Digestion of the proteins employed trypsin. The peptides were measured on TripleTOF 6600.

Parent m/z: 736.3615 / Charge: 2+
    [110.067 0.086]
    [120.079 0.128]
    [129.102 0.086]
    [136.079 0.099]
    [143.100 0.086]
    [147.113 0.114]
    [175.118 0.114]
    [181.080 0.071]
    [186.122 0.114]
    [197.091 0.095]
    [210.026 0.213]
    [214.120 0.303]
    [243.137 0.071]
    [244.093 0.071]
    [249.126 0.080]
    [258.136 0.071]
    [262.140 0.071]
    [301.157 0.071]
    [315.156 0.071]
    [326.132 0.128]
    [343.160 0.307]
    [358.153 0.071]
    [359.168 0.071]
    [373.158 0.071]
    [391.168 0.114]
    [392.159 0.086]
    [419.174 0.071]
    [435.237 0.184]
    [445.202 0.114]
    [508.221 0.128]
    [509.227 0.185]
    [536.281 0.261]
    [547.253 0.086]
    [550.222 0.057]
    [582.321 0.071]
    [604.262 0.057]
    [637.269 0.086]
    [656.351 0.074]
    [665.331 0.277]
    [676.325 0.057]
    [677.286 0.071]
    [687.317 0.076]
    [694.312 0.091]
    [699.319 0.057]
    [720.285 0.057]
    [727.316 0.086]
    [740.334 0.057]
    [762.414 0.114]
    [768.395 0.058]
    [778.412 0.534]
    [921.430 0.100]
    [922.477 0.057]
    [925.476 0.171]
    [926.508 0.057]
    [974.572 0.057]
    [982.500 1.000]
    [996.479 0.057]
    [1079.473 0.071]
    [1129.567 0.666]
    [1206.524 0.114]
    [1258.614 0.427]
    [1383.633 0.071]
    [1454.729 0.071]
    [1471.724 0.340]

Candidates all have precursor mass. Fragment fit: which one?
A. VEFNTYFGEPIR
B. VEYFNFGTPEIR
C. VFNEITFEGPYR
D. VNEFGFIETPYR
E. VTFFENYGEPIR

Choice D, VNEFGFIETPYR.

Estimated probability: 0.99
Fragment assignments: 982.500: y8; 1129.567: y9; 778.412: y6; 1258.614: y10; 1471.724: precursor; 343.160: b3; 214.120: b2; 665.331: y5; 536.281: y4; 435.237: y3; 925.476: y7; 120.079: imm(F); 326.132: b3-17; 186.122: a2; 175.118: y1; 197.091: b2-17; 694.312: b6; 547.253: b5; 677.286: b6-17; 244.093: internal NE